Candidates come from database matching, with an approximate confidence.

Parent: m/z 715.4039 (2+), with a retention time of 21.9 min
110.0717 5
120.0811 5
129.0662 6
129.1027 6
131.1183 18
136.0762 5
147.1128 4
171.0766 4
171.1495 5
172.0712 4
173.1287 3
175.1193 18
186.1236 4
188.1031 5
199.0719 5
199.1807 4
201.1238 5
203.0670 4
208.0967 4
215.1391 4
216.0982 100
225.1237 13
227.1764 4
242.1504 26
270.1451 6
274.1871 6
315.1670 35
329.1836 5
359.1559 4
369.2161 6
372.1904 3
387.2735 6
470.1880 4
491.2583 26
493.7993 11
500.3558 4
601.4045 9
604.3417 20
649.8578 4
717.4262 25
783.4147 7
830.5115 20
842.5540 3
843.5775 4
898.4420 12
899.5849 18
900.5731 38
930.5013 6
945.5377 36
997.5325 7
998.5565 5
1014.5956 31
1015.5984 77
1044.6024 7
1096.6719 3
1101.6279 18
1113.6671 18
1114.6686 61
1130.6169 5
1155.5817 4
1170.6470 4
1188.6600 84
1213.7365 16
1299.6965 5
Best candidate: LQSGVDILIGTTGR - very strong
PTMs: none
Molecular formula: C61H108N18O21
Theoretical neutral mass: 1428.7936 Da
Mass error: -0.3 ppm
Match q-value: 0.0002
Source protein: ATP-dependent RNA helicase RhlB (rhlB, Q9KV52)
Residues: 131-144
Measured neutral mass: 1428.793 Da
Assigned peaks: 175.1193 [y1], 491.2583 [y5], 604.3417 [y6], 717.4262 [y7], 830.5115 [y8], 945.5377 [y9], 1044.6024 [y10], 1101.6279 [y11], 1188.6600 [y12], 242.1504 [b2], 329.1836 [b3], 1170.6470 [y12-H2O], 1299.6965 [y13-NH3], 649.8578 [y13-H2O^2], 225.1237 [b2-NH3], 359.1559 [internal-SGVD], 372.1904 [internal-QSGV]
Further peaks fit a co-eluting peptide: TNVVDGQLTIIVR (2+, m/z 714.41): 216.0982 [b2], 274.1871 [y2], 315.1670 [b3], 387.2735 [y3], 500.3558 [y4], 601.4045 [y5], 1014.5956 [y9], 1113.6671 [y10]

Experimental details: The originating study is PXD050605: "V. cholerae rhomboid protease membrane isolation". Derived from Vibrio cholerae O1 biovar El Tor str. N16961. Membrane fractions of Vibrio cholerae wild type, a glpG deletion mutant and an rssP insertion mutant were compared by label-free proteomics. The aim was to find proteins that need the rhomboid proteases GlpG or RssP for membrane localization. Experimental condition: strain: N16961; material: membrane fraction; fraction: gel band 10. The proteins were cleaved with trypsin. Data acquired on Orbitrap Fusion Lumos.